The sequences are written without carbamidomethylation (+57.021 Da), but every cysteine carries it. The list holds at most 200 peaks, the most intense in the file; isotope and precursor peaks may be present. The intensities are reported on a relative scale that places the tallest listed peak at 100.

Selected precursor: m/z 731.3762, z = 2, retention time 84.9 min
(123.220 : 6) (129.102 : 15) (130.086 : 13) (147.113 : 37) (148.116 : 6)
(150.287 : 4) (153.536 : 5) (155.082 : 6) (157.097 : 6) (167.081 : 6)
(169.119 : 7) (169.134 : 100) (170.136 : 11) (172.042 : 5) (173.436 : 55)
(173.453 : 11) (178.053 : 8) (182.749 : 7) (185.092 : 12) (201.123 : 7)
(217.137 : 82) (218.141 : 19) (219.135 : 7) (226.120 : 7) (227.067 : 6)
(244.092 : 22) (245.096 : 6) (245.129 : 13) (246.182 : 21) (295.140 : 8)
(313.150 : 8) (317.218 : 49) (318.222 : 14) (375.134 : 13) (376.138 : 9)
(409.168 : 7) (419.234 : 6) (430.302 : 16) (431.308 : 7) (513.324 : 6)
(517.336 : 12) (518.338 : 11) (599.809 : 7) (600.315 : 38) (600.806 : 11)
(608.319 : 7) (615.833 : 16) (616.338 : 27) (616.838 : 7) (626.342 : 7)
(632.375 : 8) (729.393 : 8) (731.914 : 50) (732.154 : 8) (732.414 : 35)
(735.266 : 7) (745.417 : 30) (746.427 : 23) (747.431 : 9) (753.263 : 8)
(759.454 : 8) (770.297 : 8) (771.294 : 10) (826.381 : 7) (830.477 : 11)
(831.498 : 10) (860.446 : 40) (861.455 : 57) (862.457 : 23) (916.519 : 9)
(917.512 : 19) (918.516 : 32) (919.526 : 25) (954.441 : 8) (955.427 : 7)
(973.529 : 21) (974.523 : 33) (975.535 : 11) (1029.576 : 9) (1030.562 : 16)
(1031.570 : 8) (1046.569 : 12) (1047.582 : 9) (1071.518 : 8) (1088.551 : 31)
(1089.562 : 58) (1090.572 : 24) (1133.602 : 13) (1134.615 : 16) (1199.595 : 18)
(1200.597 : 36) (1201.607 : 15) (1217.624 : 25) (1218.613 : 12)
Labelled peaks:
y1-H2O	129.102
y1-NH3	130.086
y1	147.113
y1 M+1	148.116
a2	217.137
a2 M+1	218.141
b2	245.129
y2	246.182
y3	317.218
y3 M+1	318.222
internal-MQD	375.134
y4	430.302
y4 M+1	431.308
y5	517.336
y5 M+1	518.338
y11-H2O^2	599.809
y11-H2O^2 M+1	600.315
y7	745.417
y7 M+1	746.427
y7 M+2	747.431
y8	860.446
y8 M+1	861.455
y8 M+2	862.457
y9	973.529
y9 M+1	974.523
y9 M+2	975.535
y10-NH3	1071.518
y10	1088.551
y10 M+1	1089.562
y10 M+2	1090.572
y11-NH3	1199.595
y11-NH3 M+1	1200.597
y11-NH3 M+2	1201.607
Best candidate: LMQDLDNNSIAVK with an M+1 precursor (confidence 90%)
Modified residues: none; Chemical formula: C61H105N17O22S; Monoisotopic mass: 1459.7341 Da; Backbone bonds with an ion: 10 of 12; Precursor neutral mass: 1460.738 Da (M+1 peak)

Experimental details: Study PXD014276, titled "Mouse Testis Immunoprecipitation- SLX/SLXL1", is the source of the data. The analysed material came from Mus musculus. Digest: trypsin. The data were collected using HCD fragmentation.